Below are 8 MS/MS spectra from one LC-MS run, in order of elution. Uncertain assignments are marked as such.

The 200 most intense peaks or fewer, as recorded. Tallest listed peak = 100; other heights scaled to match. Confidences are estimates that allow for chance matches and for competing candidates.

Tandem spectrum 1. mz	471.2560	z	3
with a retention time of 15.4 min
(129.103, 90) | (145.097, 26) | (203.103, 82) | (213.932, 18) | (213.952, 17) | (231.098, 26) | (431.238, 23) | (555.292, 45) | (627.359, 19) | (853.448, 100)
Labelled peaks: 431.238 is y(3) +QQR | 627.359 is y(5) +PV | 853.448 is y(7) +PE | 231.098 is b(2) +TE | 555.292 is b(10)^2 | 203.103 is a(2)
Peptide: TETVKPEPVQQR 90%
Modified residues: none
Bonds covered: 5 of 11
Precursor neutral mass: 1410.746 Da

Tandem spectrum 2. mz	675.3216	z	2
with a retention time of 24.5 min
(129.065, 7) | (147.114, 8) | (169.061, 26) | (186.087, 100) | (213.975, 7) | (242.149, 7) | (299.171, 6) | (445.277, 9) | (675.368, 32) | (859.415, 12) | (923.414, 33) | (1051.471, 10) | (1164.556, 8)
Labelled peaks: 147.114 is y(1) +K | 445.277 is y(5) | 923.414 is y(9) | 1051.471 is y(10) +Q | 1164.556 is y(11) +I | 186.087 is b(2) +GQ | 299.171 is b(3) +I | 859.415 is y(9)-CH4SO | 169.061 is b(2)-NH3 | 129.065 is internal-AG | 242.149 is internal-QI
Peptide: GQIQSM[Oxidation]EDAAGVK 90%
Modified residues: oxidation on M6
Bonds covered: 5 of 12
Precursor neutral mass: 1348.629 Da

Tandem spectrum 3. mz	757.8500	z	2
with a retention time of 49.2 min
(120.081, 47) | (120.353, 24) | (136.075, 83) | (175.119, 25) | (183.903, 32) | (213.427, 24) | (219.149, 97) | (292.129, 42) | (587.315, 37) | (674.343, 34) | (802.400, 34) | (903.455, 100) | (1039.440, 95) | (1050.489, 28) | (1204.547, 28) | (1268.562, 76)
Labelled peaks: 175.119 is y(1) +R | 587.315 is y(5) | 674.343 is y(6) +S | 802.400 is y(7) +Q | 903.455 is y(8) +T | 1050.489 is y(9) +M[Oxidation] | 1268.562 is y(11) +SM | 219.149 is a(2) | 120.081 is immonium F
Peptide: FVSMM[Oxidation]TQSPESVR 98%
Modified residues: oxidation on M5
Bonds covered: 7 of 12
Precursor neutral mass: 1513.685 Da

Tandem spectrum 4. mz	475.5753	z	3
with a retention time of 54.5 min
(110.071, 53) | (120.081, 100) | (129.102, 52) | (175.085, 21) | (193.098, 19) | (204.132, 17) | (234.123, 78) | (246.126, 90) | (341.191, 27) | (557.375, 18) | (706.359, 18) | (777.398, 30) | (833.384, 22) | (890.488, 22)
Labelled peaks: 204.132 is y(2) +GK | 341.191 is y(3) +H | 706.359 is y(6) +HID | 777.398 is y(7) +A | 890.488 is y(8) +I | 129.102 is y(1)-H2O | 234.123 is a(2) | 110.071 is immonium H | 120.081 is immonium F
Peptide: NFC[Carbamidomethyl]IIAHIDHGK 90%
Modified residues: carbamidomethylation on C3
Bonds covered: 5 of 11
Precursor neutral mass: 1423.704 Da

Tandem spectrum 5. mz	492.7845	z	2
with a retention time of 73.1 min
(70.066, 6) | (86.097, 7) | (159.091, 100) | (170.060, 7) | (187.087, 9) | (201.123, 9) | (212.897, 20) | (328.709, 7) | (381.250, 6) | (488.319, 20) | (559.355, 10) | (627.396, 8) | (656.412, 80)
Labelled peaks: 488.319 is y(4) | 559.355 is y(5) +A | 656.412 is y(6) +P | 328.709 is y(6)^2 | 381.250 is internal-PAVL | 70.066 is immonium P | 86.097 is immonium L/I | 159.091 is immonium W
Peptide: AAWPAVLTR 90%
Modified residues: none
Bonds covered: 3 of 8
Precursor neutral mass: 983.554 Da

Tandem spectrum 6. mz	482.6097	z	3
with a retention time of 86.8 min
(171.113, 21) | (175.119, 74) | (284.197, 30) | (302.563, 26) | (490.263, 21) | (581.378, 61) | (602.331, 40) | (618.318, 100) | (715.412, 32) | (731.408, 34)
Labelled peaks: 175.119 is y(1) +R | 490.263 is y(4) +LSD | 618.318 is y(6) +GA | 731.408 is y(7) +L | 602.331 is b(6) | 715.412 is b(7) +L | 171.113 is internal-LG | 284.197 is internal-LLG
Peptide: KM[Oxidation]IAAALLGALSDR 90%
Modified residues: oxidation on M2
Bonds covered: 5 of 13
Precursor neutral mass: 1444.807 Da

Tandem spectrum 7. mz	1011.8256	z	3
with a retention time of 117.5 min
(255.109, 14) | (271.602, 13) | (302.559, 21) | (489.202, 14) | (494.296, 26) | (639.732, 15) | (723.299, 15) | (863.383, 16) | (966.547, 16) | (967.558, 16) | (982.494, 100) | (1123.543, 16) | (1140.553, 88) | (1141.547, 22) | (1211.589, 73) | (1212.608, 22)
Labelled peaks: 494.296 is y(4) | 982.494 is y(8) | 1140.553 is y(10) +GT | 1211.589 is y(11) +A | 1123.543 is y(10)-NH3 | 863.383 is b(8)-H2O | 723.299 is internal-PEFDAY | 1141.547 is y(10)+i
Peptide: FTSETDSINASILGTDAVAGTPEFDAYIK 60%
Precursor neutral mass: 3032.455 Da

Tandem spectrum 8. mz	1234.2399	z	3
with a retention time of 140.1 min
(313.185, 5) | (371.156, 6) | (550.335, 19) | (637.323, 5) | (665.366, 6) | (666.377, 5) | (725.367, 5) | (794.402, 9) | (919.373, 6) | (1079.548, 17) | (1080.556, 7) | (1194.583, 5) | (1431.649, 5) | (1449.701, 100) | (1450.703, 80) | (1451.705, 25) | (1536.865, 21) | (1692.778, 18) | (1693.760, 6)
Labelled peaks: 550.335 is y(4) | 665.366 is y(5) +D | 794.402 is y(6) +E | 1079.548 is y(8) +WV | 1194.583 is y(9) +D | 1449.701 is y(12) +PGT | 725.367 is y(12)^2 | 1692.778 is y(14) +GW | 313.185 is b(3) +IQA | 371.156 is internal-PGTD | 1080.556 is y(8)+i | 1450.703 is y(12)+i | 1451.705 is y(12)+2i
Peptide: IQATTGTPAWC[Carbamidomethyl]AGFESGTATGWPGTDWVEDYVLR 60%
Precursor neutral mass: 3699.698 Da

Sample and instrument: Biological source: Microbacterium sp. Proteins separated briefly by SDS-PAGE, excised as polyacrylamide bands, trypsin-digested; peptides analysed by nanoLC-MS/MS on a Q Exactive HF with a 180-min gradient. Experimental condition: strain: Viu2A. Proteins were cut into peptides with trypsin. Spectra were acquired on Q Exactive HF.